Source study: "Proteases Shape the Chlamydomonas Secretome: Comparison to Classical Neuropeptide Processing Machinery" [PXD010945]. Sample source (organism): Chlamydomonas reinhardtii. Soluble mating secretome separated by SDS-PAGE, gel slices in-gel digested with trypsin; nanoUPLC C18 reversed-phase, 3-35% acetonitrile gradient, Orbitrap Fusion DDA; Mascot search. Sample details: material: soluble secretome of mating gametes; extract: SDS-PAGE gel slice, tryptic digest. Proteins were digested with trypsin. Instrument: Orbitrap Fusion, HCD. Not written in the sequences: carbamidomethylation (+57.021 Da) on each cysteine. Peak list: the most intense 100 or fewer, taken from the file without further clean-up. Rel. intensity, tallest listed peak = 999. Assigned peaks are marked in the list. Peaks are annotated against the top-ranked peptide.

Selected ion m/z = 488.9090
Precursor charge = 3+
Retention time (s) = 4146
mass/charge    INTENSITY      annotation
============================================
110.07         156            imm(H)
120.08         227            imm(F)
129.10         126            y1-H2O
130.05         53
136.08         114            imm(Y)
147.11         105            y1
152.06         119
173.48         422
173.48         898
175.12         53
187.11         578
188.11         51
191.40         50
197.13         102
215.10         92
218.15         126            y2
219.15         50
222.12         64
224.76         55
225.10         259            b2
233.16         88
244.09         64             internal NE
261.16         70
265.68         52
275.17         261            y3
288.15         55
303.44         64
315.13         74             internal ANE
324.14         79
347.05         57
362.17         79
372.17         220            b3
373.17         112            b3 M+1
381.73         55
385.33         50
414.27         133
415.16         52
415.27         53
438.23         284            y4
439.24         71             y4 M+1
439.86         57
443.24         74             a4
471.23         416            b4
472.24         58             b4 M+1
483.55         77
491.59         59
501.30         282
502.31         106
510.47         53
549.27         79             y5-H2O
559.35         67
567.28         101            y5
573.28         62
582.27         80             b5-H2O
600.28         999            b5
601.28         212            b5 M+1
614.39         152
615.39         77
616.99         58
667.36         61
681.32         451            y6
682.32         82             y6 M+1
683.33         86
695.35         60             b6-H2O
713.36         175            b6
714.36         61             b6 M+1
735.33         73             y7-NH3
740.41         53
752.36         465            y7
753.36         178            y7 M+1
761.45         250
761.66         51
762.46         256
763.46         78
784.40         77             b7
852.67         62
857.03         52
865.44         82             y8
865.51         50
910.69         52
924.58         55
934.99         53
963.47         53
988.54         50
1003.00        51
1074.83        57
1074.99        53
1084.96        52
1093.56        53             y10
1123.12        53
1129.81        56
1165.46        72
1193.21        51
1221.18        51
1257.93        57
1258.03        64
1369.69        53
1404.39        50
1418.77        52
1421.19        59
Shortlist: {"HSFVEIANEYGAK": "99%"}
Elemental formula: C66H97N17O21; Monoisotopic mass: 1463.7045 Da; Error: +0.5 ppm; Explained intensity: 47%; Bonds covered: 11 of 12; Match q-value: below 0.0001; From protein: Thioredoxin domain-containing protein (CHLRE_17g715500v5, A8JDA2); Residues: 89-101; Observed mass: 1463.705 Da